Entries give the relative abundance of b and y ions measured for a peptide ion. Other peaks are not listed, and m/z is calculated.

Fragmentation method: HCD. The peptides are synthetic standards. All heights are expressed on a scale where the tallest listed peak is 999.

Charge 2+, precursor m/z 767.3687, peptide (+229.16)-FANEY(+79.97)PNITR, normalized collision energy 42
175.119[999] y1
691.361[799] b4
377.239[490] b1
562.319[370] b3
276.167[320] y2
448.276[320] b2
600.346[320] y5
934.391[250] b5
389.251[150] y3
1157.499[100] y9
843.376[70] y6
1359.618[70] b9
1145.487[60] b7

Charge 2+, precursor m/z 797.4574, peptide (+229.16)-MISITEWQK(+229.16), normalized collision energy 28
376.276[999] y1
361.211[859] b1
474.295[709] b2
1120.620[569] y7
690.414[559] y3
920.504[470] y5
504.334[410] y2
904.501[410] b6
561.327[380] b3
674.411[380] b4
775.459[330] b5
1233.704[330] y8
819.456[180] y4
1033.588[170] y6
1090.580[160] b7
1218.639[150] b8

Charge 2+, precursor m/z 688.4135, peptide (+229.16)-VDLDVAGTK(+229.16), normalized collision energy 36
672.377[999] b4
444.266[749] b2
704.450[490] y5
605.382[430] y4
534.345[390] y3
771.445[310] b5
1047.588[280] y8
932.561[270] y7
329.239[260] b1
376.276[250] y1
842.482[240] b6
819.477[180] y6
477.323[120] y2
557.350[120] b3
899.504[110] b7
1000.551[70] b8

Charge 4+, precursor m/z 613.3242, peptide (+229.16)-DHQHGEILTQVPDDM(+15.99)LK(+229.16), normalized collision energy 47
467.222[999] b6^2
376.276[350] y1
402.701[350] b5^2
523.764[220] b7^2
610.315[210] b3
374.190[180] b4^2
482.256[180] b2
489.360[160] y2
345.197[140] b1
305.661[30] b3^2
747.374[30] b4
933.438[30] b6
580.307[20] b8^2
636.395[10] y3
751.422[10] y4
804.395[10] b5

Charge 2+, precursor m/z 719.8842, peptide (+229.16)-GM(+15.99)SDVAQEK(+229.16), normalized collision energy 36
803.482[999] y5
376.276[684] y1
704.414[555] y4
636.286[407] b4
918.509[407] y6
505.318[351] y2
633.377[333] y3
1005.541[296] y7
287.192[222] b1
735.354[166] b5
934.450[166] b7
434.227[74] b2
1063.493[74] b8
806.392[55] b6

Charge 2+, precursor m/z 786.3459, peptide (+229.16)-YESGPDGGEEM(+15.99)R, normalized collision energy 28
878.409[999] b6
522.276[360] b2
694.282[320] y6
1250.537[290] b10
393.234[250] b1
1121.495[230] b9
175.119[180] y1
609.308[180] b3
666.330[180] b4
322.154[120] y2
992.452[90] b8
935.431[80] b7
1050.416[60] y10
1179.458[60] y11
451.197[50] y3
963.384[40] y9
1397.573[30] b11
763.382[20] b5
906.362[20] y8

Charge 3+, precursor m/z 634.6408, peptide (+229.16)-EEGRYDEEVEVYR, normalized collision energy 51
175.119[999] y1
490.238[529] b6^2
359.213[470] b1
488.255[410] b2
545.277[250] b3
554.759[240] b7^2
437.251[230] y3
619.280[210] b8^2
665.362[170] y5
338.182[160] y2
351.193[150] b4^2
566.293[130] y4
923.447[120] y7
794.404[60] y6
979.468[50] b6
1038.474[50] y8
1201.537[40] y9
1237.553[40] b8

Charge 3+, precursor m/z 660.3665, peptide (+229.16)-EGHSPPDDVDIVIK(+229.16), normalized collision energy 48
376.276[999] y1
416.234[799] b2
489.360[669] y2
553.293[559] b3
359.213[440] b1
277.150[380] b3^2
640.325[360] b4
320.666[320] b4^2
588.428[290] y3
369.193[180] b5^2
532.746[80] b8^2
701.512[70] y4
816.539[50] y5
475.232[30] b7^2
1064.485[20] b8
639.794[10] b10^2

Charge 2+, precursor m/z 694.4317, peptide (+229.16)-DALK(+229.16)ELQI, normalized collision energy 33
628.884[999] b7^2
564.855[619] b6^2
508.313[539] b5^2
345.197[230] b1
443.792[130] b4^2
416.234[90] b2
529.318[90] b3
1043.666[90] y7
859.545[70] y5
972.629[40] y6
1015.619[40] b5
260.160[30] y2
1128.703[30] b6
886.576[20] b4

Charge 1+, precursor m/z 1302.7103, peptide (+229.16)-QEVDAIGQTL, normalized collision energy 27
885.488[999] b6
701.367[709] b4
772.404[559] b5
1070.568[370] b8
586.340[260] b3
1171.616[230] b9
942.509[210] b7
487.271[160] b2
358.229[100] b1

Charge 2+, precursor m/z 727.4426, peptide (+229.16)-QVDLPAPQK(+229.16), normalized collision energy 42
572.324[999] b3
601.387[659] y3
358.229[519] b1
376.276[320] y1
769.477[200] y5
685.408[170] b4
457.297[130] b2
672.424[90] y4
504.334[70] y2
782.461[60] b5
853.498[60] b6
882.561[50] y6
997.588[10] y7

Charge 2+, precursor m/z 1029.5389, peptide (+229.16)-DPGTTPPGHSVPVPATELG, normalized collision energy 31
587.304[999] y6
345.197[549] b1
638.330[500] b11^2
736.391[480] b13^2
701.367[470] b5
588.796[450] b10^2
1275.653[400] b11
783.425[300] y8
545.280[240] b9^2
686.857[220] b12^2
1176.585[210] b10
1471.774[190] b13
935.481[180] b17^2
1089.553[150] b9
992.023[130] b18^2
600.319[90] b4
952.494[90] b8
1357.711[90] y14
820.436[70] b15^2
1713.881[50] y18
419.214[40] y4
870.960[40] b16^2
882.493[40] y9
189.123[30] y2
499.271[30] b3
686.372[30] y7
780.407[30] y16^2
784.917[30] b14^2
798.419[30] b6
1106.584[30] y11
1372.706[30] b12
318.166[20] y3
582.306[20] y12^2